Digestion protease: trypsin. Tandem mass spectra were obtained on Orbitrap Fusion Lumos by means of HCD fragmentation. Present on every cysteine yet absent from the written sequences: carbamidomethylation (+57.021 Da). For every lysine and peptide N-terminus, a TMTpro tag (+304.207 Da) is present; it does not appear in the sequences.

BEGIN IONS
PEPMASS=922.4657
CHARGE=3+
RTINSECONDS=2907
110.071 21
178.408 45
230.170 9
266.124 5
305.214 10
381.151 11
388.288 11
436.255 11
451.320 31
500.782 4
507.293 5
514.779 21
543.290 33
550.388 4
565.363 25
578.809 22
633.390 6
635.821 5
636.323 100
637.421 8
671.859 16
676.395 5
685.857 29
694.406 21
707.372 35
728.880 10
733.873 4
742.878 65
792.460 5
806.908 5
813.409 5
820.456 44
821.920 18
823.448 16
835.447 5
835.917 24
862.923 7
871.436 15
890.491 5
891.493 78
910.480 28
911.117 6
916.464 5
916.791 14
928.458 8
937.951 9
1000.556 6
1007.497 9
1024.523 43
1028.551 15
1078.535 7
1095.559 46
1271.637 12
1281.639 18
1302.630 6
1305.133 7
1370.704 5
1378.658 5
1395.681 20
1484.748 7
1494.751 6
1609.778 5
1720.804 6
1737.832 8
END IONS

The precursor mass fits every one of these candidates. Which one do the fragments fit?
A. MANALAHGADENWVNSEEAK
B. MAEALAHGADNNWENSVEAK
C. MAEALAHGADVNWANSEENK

Answer: C

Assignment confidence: confident
Fragment assignments:
Imm-H 110.07
int(AHG) 266.12
whole tag 305.21
int(HGAD) 381.15
b1 436.26
y1 451.32
b2 507.29
b7^2+ 514.78
b8^2+ 543.29
y2 565.36
b9^2+ 578.81
y3-H2O 676.40
b11^2+ 685.86
y3 694.41
b4 707.37
b12-H2O^2+ 733.87
b12^2+ 742.88
a5 792.46
b5 820.46
y4 823.45
b13^2+ 835.92
b14-NH3^2+ 862.92
b14^2+ 871.44
b6 891.49
y5 910.48
prec-H2O^3+ 916.46
prec-NH3^3+ 916.79
b15^2+ 928.46
y14^2+ 937.95
a7 1000.56
y6-NH3 1007.50
y6 1024.52
b7 1028.55
y7-NH3 1078.54
y7 1095.56
b10 1271.64
y8 1281.64
b11 1370.70
y9-NH3 1378.66
y9 1395.68
b12 1484.75
y10 1494.75
y11 1609.78
y13-NH3 1720.80
y13 1737.83